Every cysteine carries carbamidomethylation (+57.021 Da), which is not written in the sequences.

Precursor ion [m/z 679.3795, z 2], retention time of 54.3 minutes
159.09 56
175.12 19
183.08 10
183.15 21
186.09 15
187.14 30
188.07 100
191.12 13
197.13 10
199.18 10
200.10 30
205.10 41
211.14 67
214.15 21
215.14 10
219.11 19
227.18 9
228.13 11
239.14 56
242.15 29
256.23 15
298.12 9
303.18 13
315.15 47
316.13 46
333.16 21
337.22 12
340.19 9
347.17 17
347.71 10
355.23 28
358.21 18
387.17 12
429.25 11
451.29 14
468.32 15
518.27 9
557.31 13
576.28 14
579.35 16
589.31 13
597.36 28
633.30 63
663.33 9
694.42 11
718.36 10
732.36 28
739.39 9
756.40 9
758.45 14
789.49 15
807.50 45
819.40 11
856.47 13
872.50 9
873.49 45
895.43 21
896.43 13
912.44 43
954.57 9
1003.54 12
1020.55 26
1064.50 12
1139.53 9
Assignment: QILIEPIFAQW (almost certain)
Modified residues: none
Formula: C67H100N14O16
Theoretical neutral mass: 1356.7442 Da
Intensity explained: 38%
Bond coverage: 9 of 10
Peptide ends: one end was not made by the enzyme
Identified fragments:
205.10  y(1)
333.16  y(2)
242.15  b(2)
355.23  b(3)
468.32  b(4)
597.36  b(5)
694.42  b(6)
807.50  b(7)
954.57  b(8)
315.15  y(2)-H2O
316.13  y(2)-NH3
387.17  y(3)-NH3
337.22  b(3)-H2O
451.29  b(4)-NH3
579.35  b(5)-H2O
789.49  b(7)-H2O
214.15  a(2)
340.19  internal-IEP
347.17  internal-FAQ
358.21  internal-PIF
429.25  internal-PIFA
557.31  internal-PIFAQ
159.09  imm W

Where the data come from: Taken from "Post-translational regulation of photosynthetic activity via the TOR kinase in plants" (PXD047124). Organism(s): Nicotiana benthamiana. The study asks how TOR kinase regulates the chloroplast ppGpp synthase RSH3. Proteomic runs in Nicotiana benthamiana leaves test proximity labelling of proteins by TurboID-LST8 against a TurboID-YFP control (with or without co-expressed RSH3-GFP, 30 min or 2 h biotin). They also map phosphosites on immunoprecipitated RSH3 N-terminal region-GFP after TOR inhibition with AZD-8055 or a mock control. The sample: material: leaf; treatment: biotin labelling; time: 30 min; extract: streptavidin enrichment of biotinylated proteins. Digestion enzyme: trypsin. MS instrument: Q Exactive | fragmentation: HCD.